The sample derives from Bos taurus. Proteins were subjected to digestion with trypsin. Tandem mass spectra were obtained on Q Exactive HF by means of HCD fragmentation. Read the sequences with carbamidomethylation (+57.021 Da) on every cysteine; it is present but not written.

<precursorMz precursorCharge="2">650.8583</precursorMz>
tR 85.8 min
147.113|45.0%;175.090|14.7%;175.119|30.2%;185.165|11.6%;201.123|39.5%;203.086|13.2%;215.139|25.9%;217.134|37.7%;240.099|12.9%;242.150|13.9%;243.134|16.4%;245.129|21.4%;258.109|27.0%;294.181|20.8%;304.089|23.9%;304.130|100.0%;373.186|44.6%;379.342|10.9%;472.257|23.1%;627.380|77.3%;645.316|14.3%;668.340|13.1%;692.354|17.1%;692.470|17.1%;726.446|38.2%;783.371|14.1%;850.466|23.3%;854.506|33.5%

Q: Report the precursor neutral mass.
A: It comes to 1299.702 Da, via (m/z − 1.00728) × 2.

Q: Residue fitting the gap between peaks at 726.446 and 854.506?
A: Taking the difference yields 128.060, in agreement with glutamine (Q), residue mass 128.059.

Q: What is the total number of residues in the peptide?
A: Length: 11 residues.

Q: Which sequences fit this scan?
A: MAPFQVPEILR 0.99

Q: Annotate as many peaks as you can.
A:
y5 627.380
PFQ internal 373.186
y6 726.446
y7 854.506
y1 175.119
PFQV internal 472.257
a2 175.090
b2 203.086

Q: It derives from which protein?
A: ATP-dependent RNA helicase DHX30 (DHX30, Q2NKY8), residues 829 to 839.